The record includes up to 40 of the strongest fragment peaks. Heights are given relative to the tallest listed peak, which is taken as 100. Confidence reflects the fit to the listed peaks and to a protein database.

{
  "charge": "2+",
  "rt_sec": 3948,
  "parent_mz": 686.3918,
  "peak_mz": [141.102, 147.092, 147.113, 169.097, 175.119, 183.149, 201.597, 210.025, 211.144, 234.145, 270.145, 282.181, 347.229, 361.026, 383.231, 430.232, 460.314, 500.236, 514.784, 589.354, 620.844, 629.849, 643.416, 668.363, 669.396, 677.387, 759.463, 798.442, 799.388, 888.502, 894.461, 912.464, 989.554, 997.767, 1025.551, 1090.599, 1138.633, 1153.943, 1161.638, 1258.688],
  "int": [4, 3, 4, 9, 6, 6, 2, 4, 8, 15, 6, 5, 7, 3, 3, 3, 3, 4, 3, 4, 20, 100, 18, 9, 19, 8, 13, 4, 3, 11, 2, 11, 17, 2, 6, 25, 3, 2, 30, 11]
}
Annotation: 141.102 -> int. PA-CO | 147.113 -> y1 | 169.097 -> int. PA | 183.149 -> a2 | 211.144 -> b2 | 234.145 -> y2 | 270.145 -> int. PAT | 282.181 -> b3 | 347.229 -> y3 | 383.231 -> b4 | 460.314 -> y4 | 500.236 -> int. PATTE | 589.354 -> y5 | 620.844 -> y12-H2O(2+) | 629.849 -> y12(2+) | 677.387 -> parent-H2O(2+) | 759.463 -> y7 | 888.502 -> y8 | 894.461 -> b9-H2O | 912.464 -> b9 | 989.554 -> y9 | 1025.551 -> b10 | 1090.599 -> y10 | 1138.633 -> b11 | 1161.638 -> y11 | 1258.688 -> y12
Rank 1: IPATTEGLEIISK
Posterior probability: 99%
Modifications: none | Chemical formula: C61H106N14O21 | Monoisotopic mass: 1370.7657 Da | Cleavages seen: 11 of 12 | Protein match: Transaldolase (tal, A0A916NZF8) | Protein's organism: Dehalococcoides mccartyi | Residues the ladder does not order: G7-L8

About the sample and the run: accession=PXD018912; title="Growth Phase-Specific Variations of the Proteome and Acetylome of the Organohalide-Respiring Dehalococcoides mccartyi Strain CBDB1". The sample was prepared from Dehalococcoides mccartyi CBDB1. Experimental condition: strain: CBDB1; material: cells; medium: carbonate-buffered synthetic medium with acetate, hydrogen and 1,2,3-trichlorobenzene. The sample was digested using trypsin.